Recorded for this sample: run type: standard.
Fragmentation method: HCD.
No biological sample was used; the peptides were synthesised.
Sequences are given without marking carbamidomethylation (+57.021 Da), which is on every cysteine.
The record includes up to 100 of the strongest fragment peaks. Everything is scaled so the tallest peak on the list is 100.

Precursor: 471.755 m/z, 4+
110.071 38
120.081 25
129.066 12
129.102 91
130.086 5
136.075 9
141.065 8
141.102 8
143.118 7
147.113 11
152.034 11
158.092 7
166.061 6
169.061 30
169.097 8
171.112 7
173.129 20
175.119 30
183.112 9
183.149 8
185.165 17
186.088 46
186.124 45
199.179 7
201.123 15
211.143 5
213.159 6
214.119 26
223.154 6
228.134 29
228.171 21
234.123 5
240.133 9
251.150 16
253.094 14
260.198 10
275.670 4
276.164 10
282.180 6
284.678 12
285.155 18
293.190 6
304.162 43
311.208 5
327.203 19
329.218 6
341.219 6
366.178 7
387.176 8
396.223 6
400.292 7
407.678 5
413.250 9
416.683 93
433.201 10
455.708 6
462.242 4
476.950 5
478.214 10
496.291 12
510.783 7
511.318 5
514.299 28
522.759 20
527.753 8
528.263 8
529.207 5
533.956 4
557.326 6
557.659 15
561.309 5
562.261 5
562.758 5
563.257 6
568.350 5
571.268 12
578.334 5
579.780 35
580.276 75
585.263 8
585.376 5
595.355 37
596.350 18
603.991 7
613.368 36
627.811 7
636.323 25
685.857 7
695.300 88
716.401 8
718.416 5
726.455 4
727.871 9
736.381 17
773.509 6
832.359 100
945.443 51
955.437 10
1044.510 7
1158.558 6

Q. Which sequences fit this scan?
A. GQVKTVLNVLHDFEER
P(correct): 0.99

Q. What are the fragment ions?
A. {"imm. H": 110.071, "imm. F": 120.081, "a2": 158.092, "b2-NH3": 169.061, "TV-CO internal": 173.129, "y1": 175.119, "TV-H2O internal": 183.112, "VL-CO internal": 185.165, "b2": 186.088, "NV-CO internal": 186.124, "TV internal": 201.123, "VL internal": 213.159, "NV internal": 214.119, "LH-CO internal": 223.154, "QV internal": 228.134, "VK internal": 228.171, "LH internal": 251.150, "HD internal": 253.094, "b3": 285.155, "y2": 304.162, "VKT-H2O internal": 311.208, "VLN internal": 327.203, "VKT internal": 329.218, "LHD internal": 366.178, "b4-NH3": 396.223, "y6-H2O²⁺": 407.678, "b4": 413.250, "y6²⁺": 416.683, "y3": 433.201, "b5-H2O": 496.291, "b5": 514.299, "y8²⁺": 522.759, "HDFE internal": 529.207, "y13³⁺": 533.956, "y4-H2O": 562.261, "y9-NH3²⁺": 571.268, "y9²⁺": 579.780, "y4": 580.276, "a6": 585.376, "b11²⁺": 595.355, "b6": 613.368, "y10-NH3²⁺": 627.811, "y10²⁺": 636.323, "y11²⁺": 685.857, "y5": 695.300, "b7": 726.455, "y12-NH3²⁺": 727.871, "y12²⁺": 736.381, "y6": 832.359, "y7": 945.443, "y8": 1044.510, "y9": 1158.558}

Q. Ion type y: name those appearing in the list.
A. y1, y2, y3, y4, y5, y6, y7, y8, y9, y10, y11, y12 and y13.

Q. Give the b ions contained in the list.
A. b2, b3, b4, b5, b6, b7 and b11.